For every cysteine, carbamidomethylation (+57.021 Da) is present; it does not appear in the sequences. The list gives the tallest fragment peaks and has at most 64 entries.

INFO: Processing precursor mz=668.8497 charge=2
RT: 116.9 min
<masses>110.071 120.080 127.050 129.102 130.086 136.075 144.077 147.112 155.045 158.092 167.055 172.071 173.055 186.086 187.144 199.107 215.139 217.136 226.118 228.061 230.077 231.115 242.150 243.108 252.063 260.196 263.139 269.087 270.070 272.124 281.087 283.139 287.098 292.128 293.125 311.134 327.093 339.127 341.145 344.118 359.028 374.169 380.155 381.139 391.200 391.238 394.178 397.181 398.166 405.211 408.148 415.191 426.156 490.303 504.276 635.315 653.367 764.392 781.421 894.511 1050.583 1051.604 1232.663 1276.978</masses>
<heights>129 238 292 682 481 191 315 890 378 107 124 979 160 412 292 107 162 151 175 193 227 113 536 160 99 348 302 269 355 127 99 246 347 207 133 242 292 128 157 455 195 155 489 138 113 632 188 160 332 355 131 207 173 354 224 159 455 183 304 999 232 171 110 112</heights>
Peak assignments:
  129.10 y1-18
  130.09 y1-17
  136.08 imm Y
  144.08 a2
  147.11 y1
  155.05 b2-17
  172.07 b2
  173.06 internal GD
  230.08 internal GDG
  231.12 internal VM
  242.15 internal LQ
  260.20 y2
  263.14 internal YV
  269.09 b3-18
  270.07 b3-17
  272.12 internal DGV
  287.10 b3
  292.13 internal QY
  327.09 b4-17
  344.12 b4
  391.20 internal QYV
  391.24 y3
  394.18 internal YVM
  405.21 internal LQY
  426.16 b5-17
  490.30 y4
  653.37 y5
  764.39 y6-17
  781.42 y6
  894.51 y7
Proposed peptide: NGDGVLQYVMLK 0.99
PTMs: none
Monoisotopic mass: 1335.6857 Da
Precursor error: -0.6 ppm
Explained intensity: 64%

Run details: enzyme=trypsin. Instrument = Q Exactive; fragmentation = HCD.